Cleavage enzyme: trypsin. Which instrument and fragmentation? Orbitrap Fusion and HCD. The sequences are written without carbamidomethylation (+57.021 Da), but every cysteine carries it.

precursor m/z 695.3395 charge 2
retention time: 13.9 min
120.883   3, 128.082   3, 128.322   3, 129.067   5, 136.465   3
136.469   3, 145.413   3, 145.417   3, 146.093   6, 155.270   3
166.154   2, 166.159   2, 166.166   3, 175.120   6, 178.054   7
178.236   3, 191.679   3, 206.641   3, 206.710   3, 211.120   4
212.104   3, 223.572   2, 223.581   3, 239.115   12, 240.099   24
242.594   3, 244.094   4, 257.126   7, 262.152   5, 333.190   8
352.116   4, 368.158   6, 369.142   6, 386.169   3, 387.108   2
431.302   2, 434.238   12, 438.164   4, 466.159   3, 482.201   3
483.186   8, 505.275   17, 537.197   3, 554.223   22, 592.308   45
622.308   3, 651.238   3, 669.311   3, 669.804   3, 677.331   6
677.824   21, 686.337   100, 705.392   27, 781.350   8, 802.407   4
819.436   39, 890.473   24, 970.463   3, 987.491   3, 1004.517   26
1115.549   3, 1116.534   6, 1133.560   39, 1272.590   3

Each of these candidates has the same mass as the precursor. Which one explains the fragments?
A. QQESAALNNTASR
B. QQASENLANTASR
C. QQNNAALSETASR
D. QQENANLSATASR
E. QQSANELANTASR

Which one? D, QQENANLSATASR.

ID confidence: 99%
Ion assignments: 175.120 y(1), 239.115 b(2)-H2O, 240.099 b(2)-NH3, 244.094 EN internal, 257.126 b(2), 262.152 y(2), 333.190 y(3), 368.158 b(3)-H2O, 369.142 b(3)-NH3, 386.169 b(3), 434.238 y(4), 482.201 b(4)-H2O, 483.186 b(4)-NH3, 505.275 y(5), 554.223 b(5)-NH3, 592.308 y(6), 622.308 y(12)-H2O²⁺, 686.337 precursor-H2O²⁺, 705.392 y(7), 781.350 b(7)-NH3, 802.407 y(8)-NH3, 819.436 y(8), 890.473 y(9), 987.491 y(10)-NH3, 1004.517 y(10), 1115.549 y(11)-H2O, 1116.534 y(11)-NH3, 1133.560 y(11)